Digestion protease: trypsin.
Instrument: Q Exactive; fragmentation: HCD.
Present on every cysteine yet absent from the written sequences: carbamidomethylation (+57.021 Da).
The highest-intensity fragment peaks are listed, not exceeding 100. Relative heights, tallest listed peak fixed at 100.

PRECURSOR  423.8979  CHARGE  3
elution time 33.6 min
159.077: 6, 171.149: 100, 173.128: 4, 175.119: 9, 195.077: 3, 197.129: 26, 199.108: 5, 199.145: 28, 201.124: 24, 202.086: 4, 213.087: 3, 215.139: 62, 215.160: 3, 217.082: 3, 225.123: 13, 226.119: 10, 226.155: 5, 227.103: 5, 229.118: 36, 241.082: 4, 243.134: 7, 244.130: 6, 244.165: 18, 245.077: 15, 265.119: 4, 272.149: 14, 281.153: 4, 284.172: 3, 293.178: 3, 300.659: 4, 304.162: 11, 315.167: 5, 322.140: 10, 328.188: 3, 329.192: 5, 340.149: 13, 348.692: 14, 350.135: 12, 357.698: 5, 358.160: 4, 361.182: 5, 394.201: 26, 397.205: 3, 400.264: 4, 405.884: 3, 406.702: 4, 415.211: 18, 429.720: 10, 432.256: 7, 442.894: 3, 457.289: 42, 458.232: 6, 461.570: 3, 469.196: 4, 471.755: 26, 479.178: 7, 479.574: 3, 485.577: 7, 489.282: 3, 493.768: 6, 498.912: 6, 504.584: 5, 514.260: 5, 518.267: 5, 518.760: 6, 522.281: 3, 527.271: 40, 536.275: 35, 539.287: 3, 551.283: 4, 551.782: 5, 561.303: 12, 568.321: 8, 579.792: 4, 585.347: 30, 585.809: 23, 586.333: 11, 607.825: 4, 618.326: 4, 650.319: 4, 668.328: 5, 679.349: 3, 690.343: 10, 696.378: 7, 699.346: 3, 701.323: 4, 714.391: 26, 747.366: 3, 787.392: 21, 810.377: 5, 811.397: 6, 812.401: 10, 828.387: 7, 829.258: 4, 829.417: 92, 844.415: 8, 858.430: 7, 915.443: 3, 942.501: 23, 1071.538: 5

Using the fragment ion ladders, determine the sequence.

The precursor ion (m/z 423.8979, charge 3+) has a neutral mass of 1268.672 Da.

The y series is read from the C-terminus and starts from water plus a proton (19.018):
y2 244.165: +225.147 = maybe K + P; order not shown
y3 400.264: +156.099 = R
y4 457.289: +57.025 = G
y5 585.347: +128.058 = Q
y6 714.391: +129.044 = E
y7 829.417: +115.026 = D
y8 942.501: +113.084 = L/I
y9 1071.538: +129.037 = E
End of the y ladder to MH+: 198.14 = a gap consistent with V + V

b fragments, read from the N-terminus, starting with one proton (1.007):
b2 199.145: +198.138 = a gap consistent with V + V
b3 328.188: +129.043 = E

These singly charged ions give only part of the sequence: {198.138}ELDEQGR{225.147}. I and L are not distinguished.

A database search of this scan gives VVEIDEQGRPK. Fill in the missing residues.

198.138 Da is VV, whose residues add up to 198.137.
225.147 Da is PK, whose residues add up to 225.148.
Whole peptide: calculated 1268.672 Da, measured 1268.672.

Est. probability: 0.99
Fragment assignments:
244.165: y2
400.264: y3
457.289: y4
585.347: y5
293.178: y5++
714.391: y6
357.698: y6++
829.417: y7
415.211: y7++
942.501: y8
471.755: y8++
1071.538: y9
536.275: y9++
585.809: y10++
199.145: b2
328.188: b3
226.155: y2-H2O
568.321: y5-NH3
696.378: y6-H2O
348.692: y6-H2O++
406.702: y7-NH3++
527.271: y9-H2O++
171.149: a2
201.124: int. VE-CO
215.139: int. EI-CO
217.082: int. DE-CO
225.123: int. EI-H2O
229.118: int. VE
243.134: int. EI
245.077: int. DE
340.149: int. EID-H2O
358.160: int. EID